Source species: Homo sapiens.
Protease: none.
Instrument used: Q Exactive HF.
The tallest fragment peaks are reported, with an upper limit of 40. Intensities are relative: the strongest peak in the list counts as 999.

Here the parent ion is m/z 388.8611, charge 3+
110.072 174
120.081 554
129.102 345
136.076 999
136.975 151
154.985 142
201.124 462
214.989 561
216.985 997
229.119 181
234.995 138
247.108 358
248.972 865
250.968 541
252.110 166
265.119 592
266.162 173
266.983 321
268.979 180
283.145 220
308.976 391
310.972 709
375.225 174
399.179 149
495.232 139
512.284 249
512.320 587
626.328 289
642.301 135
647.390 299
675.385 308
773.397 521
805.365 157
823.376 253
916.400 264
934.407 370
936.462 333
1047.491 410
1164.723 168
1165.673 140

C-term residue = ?
L/I = leucine or isoleucine.

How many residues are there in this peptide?
Peptide length = 9 residues.

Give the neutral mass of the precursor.
1163.561 Da; that is (m/z − 1.00728) times 3.

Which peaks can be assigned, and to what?
375.225	y3 +KDI
512.284	y4 +H
626.328	y5 +N
773.397	y6 +F
936.462	y7 +Y
229.119	b2 +VE
1047.491	y8-H2O
201.124	a2
399.179	int FNH
495.232	int NHKD
110.072	imm(H)
120.081	imm(F)
136.076	imm(Y)

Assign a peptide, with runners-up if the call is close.
VEYFNHKDI [99%]

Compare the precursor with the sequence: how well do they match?
Theoretical m/z 388.8610; mass error +0.3 ppm.

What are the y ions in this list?
y3, y4, y5, y6 and y7.

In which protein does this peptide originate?
Arrestin domain-containing protein 3 (ARRDC3, Q96B67), residues 79 to 87.